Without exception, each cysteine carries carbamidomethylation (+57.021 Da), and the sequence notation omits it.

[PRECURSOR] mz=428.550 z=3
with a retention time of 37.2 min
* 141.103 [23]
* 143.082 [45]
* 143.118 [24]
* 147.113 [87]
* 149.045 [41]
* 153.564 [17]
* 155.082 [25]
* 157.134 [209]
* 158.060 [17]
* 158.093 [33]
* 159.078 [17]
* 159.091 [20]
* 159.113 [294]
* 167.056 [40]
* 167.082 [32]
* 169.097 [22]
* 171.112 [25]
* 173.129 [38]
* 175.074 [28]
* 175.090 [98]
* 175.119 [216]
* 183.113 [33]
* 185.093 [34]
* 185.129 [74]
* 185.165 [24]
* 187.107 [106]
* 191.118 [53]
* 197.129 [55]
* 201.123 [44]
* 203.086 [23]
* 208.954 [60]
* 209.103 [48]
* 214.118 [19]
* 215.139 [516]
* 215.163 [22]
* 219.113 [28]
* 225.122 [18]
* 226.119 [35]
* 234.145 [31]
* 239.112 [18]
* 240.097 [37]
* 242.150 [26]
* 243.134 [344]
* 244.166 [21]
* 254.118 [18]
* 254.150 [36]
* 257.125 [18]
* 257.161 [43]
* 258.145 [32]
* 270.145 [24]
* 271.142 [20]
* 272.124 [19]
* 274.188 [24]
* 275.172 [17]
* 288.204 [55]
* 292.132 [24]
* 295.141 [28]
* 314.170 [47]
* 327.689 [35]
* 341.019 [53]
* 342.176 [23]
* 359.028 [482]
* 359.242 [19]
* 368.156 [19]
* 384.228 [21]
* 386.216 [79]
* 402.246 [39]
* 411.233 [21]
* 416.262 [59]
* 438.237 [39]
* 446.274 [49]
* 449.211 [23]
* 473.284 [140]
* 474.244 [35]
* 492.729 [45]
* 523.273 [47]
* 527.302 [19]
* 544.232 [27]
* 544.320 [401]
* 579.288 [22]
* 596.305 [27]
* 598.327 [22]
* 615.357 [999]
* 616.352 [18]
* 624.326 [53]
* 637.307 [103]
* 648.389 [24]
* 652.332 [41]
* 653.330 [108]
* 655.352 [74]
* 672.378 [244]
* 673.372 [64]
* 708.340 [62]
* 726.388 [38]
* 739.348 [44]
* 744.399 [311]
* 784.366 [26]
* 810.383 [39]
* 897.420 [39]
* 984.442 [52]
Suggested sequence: SVISSADTHGGPR (prob. 90%)
Mods: none
Calculated mass: 1282.6266 Da
Backbone bonds with an ion: 9 of 12
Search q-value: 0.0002
Precursor neutral mass: 1282.628 Da
Order not fixed by the main ion series: S1-V2, G10-P12
Peak annotations: 158.093 -> y_1-NH3; 159.113 -> a_2; 169.097 -> b_2-H2O; 175.119 -> y_1; 187.107 -> b_2; 386.216 -> y_4; 449.211 -> y_9++; 492.729 -> y_10++; 523.273 -> y_5; 624.326 -> y_6; 739.348 -> y_7; 810.383 -> y_8; 897.420 -> y_9; 984.442 -> y_10

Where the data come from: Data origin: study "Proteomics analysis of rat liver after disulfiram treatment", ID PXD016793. Source organism: Rattus norvegicus. Conditions of this sample: strain: Sprague-Dawley; material: liver; treatment: none (standard diet alone); dose: 0 mg/kg body weight; medium: standard diet; time: 12 weeks. Peptides were produced with trypsin as the protease. Mass spectrometer: Q Exactive. Fragmentation method: HCD.